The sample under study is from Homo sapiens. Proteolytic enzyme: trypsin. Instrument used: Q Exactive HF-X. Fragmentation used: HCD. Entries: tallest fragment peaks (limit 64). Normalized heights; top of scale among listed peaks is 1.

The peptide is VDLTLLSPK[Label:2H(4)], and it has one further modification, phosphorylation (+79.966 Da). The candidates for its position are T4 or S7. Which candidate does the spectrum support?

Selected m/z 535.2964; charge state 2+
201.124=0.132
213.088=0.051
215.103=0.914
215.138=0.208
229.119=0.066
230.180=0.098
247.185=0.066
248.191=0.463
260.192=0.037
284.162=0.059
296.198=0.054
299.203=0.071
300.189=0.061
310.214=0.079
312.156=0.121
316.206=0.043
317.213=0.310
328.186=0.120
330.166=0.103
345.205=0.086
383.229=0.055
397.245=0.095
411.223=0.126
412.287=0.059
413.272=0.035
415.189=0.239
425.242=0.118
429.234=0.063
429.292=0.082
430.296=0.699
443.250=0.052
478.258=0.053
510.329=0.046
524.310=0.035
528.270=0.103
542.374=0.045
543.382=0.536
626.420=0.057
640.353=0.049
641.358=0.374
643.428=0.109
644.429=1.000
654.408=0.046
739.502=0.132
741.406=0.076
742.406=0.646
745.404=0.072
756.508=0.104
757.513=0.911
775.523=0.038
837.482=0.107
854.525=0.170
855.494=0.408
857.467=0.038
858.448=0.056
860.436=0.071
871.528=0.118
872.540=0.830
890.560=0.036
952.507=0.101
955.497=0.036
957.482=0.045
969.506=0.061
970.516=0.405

S7 is the site: VDLTLLS[Phospho]PK[Label:2H(4)]. y3 at 415.189, y4 at 528.270 and y5 at 641.358 will fit S7 but will not fit T4.

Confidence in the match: 0.99
What each peak is: int DL-CO (201.124), b2 (215.103), int LT (215.138), int DL (229.119), y2-H2O (230.180), y2 (248.191), a3 (300.189), int DLT-H2O (312.156), y3-H3PO4 (317.213), b3 (328.186), int DLT (330.166), b4-H2O (411.223), y3 (415.189), b4 (429.234), y4-H3PO4 (430.296), int DLTL (443.250), b5-H2O (524.310), y4 (528.270), y5-H3PO4 (543.382), y5 (641.358), y6-H3PO4 (644.429), y6 (742.406), y7-H3PO4 (757.513), y7-H2O (837.482), y7 (855.494), y8-H3PO4 (872.540), y8-H2O (952.507), y8 (970.516)